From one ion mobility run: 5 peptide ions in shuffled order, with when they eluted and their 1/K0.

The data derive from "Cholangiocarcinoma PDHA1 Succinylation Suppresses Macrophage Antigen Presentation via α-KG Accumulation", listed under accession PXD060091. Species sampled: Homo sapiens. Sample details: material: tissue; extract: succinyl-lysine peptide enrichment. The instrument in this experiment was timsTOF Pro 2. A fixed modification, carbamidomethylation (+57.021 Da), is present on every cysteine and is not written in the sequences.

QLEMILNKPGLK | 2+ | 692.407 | 32.3 min | 1.015
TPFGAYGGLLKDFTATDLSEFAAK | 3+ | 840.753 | 58.2 min | 1.004
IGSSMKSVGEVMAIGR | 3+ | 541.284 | 33.2 min | 0.825
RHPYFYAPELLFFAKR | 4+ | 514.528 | 47.9 min | 0.854
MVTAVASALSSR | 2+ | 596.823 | 30.2 min | 0.935